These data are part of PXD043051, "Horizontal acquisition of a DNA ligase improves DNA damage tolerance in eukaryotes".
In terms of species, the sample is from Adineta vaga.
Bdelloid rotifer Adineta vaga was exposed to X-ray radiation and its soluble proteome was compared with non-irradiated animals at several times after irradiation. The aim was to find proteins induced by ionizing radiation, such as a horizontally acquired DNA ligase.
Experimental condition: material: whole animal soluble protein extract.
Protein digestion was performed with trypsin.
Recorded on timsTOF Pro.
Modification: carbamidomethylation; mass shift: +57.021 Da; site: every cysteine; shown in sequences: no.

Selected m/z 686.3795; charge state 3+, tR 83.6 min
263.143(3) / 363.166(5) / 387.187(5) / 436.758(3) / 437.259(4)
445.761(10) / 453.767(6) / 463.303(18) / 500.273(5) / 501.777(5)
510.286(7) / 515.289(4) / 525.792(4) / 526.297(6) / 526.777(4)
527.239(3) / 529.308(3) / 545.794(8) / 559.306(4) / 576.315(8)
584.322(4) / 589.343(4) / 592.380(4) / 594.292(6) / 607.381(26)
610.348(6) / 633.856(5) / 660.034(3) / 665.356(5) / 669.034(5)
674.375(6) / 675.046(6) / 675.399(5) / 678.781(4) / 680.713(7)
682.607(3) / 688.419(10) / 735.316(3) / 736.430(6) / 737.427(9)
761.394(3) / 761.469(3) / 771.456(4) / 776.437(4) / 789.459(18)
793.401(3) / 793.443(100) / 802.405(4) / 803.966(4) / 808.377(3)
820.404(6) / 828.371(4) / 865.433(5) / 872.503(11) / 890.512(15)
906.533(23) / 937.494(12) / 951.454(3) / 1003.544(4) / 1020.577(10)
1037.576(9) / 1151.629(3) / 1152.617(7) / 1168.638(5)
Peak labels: no assignments
Candidates: unassigned
Neutral mass: 2056.117 Da